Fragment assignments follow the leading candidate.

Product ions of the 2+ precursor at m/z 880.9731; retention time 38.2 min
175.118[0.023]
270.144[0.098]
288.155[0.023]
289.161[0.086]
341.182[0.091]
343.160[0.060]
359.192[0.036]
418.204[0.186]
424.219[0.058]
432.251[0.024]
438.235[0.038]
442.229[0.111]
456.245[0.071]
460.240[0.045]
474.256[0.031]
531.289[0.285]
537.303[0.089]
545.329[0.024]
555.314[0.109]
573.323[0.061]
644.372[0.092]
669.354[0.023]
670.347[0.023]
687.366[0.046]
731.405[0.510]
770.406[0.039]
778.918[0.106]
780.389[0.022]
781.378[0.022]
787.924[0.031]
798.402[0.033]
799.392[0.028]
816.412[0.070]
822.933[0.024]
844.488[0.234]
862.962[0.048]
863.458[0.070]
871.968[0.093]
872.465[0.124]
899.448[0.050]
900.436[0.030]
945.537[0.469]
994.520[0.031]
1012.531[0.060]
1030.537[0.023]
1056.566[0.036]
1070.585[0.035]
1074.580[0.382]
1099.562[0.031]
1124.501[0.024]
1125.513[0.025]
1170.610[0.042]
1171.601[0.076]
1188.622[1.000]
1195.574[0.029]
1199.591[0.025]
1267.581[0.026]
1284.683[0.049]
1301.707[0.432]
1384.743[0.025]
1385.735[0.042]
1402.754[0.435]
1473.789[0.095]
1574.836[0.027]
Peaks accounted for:
175.118 → y1 +R
289.161 → y2 +N
418.204 → y3 +Q[Deamidated]
531.289 → y4 +I
644.372 → y5 +I
731.405 → y6 +S
844.488 → y7 +I
945.537 → y8 +T
1074.580 → y9 +E
1188.622 → y10 +N
1301.707 → y11 +L
1402.754 → y12 +T
1473.789 → y13 +A
1574.836 → y14 +T
787.924 → y14++
288.155 → b3 +VST
359.192 → b4 +A
460.240 → b5 +T
573.323 → b6 +L
687.366 → b7 +N
816.412 → b8 +E
1030.537 → b10 +TI
1056.566 → y9-H2O
1170.610 → y10-H2O
1171.601 → y10-NH3
1284.683 → y11-NH3
1384.743 → y12-H2O
1385.735 → y12-NH3
778.918 → y14-H2O++
270.144 → b3-H2O
341.182 → b4-H2O
442.229 → b5-H2O
555.314 → b6-H2O
669.354 → b7-H2O
798.402 → b8-H2O
899.448 → b9-H2O
900.436 → b9-NH3
1012.531 → b10-H2O
1099.562 → b11-H2O
545.329 → a6
871.968 → precursor-H2O++
872.465 → precursor-NH3++
Putative peptide: VSTATLNETISIIQ[Deamidated]NR - 0.98
Formula: C74H129N21O28 | Calculated mass: 1759.9316 Da | Matched intensity: 87% | Cleavages seen: 14 of 15 | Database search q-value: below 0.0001 | Source protein: Protein translocase subunit SecD (secD, A0A0D8FXC6) | Location: 51-66 | Neutral mass: 1759.932 Da | Residues the ladder does not order: V1-S2

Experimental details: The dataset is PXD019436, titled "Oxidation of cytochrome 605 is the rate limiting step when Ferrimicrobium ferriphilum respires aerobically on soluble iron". The sample is from Ferrimicrobium acidiphilum DSM 19497. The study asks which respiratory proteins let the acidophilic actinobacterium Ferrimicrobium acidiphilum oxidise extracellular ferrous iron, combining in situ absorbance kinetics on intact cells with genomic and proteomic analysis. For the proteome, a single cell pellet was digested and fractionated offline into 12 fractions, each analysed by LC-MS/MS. Sample details: strain: DSM 19497; material: cells. For digestion, trypsin was used. Instrument: Orbitrap Fusion (fragmentation by HCD).